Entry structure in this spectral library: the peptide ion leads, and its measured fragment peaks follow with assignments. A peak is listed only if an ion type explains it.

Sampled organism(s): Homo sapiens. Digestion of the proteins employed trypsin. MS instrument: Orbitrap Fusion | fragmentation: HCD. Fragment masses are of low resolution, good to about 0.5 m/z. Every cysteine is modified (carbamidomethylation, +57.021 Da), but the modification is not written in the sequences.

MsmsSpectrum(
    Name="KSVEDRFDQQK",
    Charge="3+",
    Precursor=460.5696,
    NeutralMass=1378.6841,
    ions=[(120.03, 7.19, "immonium F"), (129.11, 63.26, "y1-H2O"), (147.09, 24.73, "y1"), (298.24, 6.06, "b3-NH3"), (315.07, 7.10, "b3"), (386.14, 11.16, "y3-NH3"), (403.15, 7.90, "y3"), (454.95, 48.60, "precursor-H2O+++"), (468.95, 10.15, "y7++"), (489.29, 9.48, "b8++"), (533.26, 6.67, "y8++"), (582.84, 14.69, "y9++"), (626.53, 100.00, "y10++"), (977.56, 7.20, "b8")]
)
Confidence: probable